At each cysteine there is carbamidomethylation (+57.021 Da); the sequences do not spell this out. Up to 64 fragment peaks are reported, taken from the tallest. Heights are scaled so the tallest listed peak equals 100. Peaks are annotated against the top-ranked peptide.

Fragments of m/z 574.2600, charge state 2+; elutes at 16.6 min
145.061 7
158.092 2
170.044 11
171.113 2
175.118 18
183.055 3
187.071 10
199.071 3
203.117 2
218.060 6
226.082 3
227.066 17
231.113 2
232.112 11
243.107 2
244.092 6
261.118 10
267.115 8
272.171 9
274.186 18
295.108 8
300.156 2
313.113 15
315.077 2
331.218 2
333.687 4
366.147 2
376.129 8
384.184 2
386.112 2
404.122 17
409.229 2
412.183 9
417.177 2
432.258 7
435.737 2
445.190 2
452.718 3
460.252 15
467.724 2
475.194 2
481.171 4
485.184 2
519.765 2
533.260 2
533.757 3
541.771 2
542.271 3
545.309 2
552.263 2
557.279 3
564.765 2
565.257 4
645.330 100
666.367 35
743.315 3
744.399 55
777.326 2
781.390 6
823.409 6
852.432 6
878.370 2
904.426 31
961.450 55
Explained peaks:
  175.118 y1
  274.186 y2
  460.252 y4
  645.330 y6
  744.399 y7
  904.426 y8
  452.718 y8++
  961.450 y9
  187.071 b2
  244.092 b3
  404.122 b4
  158.092 y1-NH3
  170.044 b2-NH3
  226.082 b3-H2O
  227.066 b3-NH3
  386.112 b4-H2O
  485.184 b5-H2O
  376.129 a4
  565.257 precursor-H2O++
  171.113 internal VA
  218.060 internal GC
  243.107 internal ANG
Top hit: AN[+0.9840]GCVANGEVR (99%)
Precursor error: -2.9 ppm
Explained intensity: 65%
Observed mass: 1146.505 Da
Order taken from the database: A1-N2, A6-N7, G8-E9

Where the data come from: organism=Homo sapiens. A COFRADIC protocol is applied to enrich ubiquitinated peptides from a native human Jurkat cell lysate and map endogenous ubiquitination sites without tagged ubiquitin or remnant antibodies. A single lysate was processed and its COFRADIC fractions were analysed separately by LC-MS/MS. Sample conditions: run type: fraction series; strain: Jurkat; material: cell lysate; extract: ubiquitinated peptides (COFRADIC enrichment); method: Q Exactive. Protease used: trypsin. Ions fragmented via HCD.